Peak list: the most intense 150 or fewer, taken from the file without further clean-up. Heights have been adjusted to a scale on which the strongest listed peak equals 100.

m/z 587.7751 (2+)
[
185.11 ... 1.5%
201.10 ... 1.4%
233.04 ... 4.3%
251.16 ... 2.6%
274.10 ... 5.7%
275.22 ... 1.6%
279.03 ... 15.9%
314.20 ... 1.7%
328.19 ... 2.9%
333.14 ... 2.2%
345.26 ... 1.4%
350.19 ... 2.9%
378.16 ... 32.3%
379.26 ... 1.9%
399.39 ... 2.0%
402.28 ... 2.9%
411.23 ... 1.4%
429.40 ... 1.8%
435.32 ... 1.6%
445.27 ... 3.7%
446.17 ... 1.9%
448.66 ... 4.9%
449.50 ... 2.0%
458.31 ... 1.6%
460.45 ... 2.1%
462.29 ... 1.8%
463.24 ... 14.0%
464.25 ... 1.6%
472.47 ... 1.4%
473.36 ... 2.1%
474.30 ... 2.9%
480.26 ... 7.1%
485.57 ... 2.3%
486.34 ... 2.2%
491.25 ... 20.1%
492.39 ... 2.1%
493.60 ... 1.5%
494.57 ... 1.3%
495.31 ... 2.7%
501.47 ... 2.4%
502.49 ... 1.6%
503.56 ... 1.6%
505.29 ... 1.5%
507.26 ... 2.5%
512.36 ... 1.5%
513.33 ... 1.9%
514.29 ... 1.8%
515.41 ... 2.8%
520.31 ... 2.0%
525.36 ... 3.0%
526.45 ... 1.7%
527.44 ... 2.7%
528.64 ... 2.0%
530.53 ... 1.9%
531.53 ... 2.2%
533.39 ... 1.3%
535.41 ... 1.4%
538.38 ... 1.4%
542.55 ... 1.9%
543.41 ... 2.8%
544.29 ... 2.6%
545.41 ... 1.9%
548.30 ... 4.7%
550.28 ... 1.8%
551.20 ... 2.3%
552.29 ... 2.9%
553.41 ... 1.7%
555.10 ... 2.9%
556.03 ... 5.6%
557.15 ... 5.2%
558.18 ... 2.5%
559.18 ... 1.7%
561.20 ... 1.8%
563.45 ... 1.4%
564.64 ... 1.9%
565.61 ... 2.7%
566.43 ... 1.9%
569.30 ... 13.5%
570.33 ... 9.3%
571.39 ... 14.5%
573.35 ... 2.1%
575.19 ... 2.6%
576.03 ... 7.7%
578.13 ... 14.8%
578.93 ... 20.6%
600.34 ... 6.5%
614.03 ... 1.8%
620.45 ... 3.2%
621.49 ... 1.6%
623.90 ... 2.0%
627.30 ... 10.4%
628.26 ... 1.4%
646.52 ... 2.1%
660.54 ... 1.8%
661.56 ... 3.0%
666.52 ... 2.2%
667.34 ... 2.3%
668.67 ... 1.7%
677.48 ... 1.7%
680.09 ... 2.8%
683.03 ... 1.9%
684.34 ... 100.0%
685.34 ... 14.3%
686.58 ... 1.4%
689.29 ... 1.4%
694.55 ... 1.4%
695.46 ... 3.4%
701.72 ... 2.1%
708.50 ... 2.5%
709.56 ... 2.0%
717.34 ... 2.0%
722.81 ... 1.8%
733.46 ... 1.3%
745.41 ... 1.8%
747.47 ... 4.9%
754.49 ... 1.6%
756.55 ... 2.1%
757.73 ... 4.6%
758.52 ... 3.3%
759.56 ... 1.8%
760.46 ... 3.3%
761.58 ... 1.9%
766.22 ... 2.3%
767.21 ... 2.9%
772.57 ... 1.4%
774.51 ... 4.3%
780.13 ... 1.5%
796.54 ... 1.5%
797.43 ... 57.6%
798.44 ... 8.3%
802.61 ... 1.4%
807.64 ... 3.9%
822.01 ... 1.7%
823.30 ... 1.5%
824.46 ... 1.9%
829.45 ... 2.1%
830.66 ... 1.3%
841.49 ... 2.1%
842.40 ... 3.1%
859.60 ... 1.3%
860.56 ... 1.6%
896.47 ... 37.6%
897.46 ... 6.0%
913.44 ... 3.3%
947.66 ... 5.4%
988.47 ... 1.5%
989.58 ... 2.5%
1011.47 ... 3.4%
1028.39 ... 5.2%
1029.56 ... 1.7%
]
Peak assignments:
- y3 +ADK, 333.14
- y4 +M[Oxidation], 480.26
- y5 +F, 627.30
- y6 +G, 684.34
- y7 +I, 797.43
- y8 +V, 896.47
- y9 +D, 1011.47
- b2 +YD, 279.03
- b3 +V, 378.16
- b4 +I, 491.25
- b5 +G, 548.30
- b6 +F, 695.46
- b7 +M[Oxidation], 842.40
- b8 +A, 913.44
- b9 +D, 1028.39
- a2, 251.16
- a3, 350.19
- a5, 520.31
- a4 or y4-NH3, 463.24
- prec-H2O^2, 578.93
- b3 M+1, 379.26
- b4 M+1, 492.39
- y5 M+1, 628.26
- y6 M+1, 685.34
- y7 M+1, 798.44
- y8 M+1, 897.46
- b9 M+1, 1029.56
What it could be: {"YDVIGFM[Oxidation]ADK": "almost certain, 99%"}
Mods: oxidation on M7; Calculated monoisotopic mass: 1173.5376 Da; Error: -1.7 ppm; Share of listed intensity explained: 54%; Cleavages seen: 9 of 9; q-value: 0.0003; Residues the ladder does not order: none

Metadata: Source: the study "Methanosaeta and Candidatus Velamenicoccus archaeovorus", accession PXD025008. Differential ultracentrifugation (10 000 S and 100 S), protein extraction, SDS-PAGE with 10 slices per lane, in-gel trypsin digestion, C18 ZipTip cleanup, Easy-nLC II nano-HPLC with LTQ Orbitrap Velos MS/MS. Recorded for this sample: run type: fraction series; organism: Methanosaeta and Candidatus Velamenicoccus archaeovorus (enrichment culture); material: cells; medium: methanogenic medium with limonene as carbon source; fraction: gel slice 02. Cleaved with trypsin. Spectra were acquired by CID fragmentation; the instrument was LTQ Orbitrap Velos. MS2 resolution: low (0.5 m/z tolerance).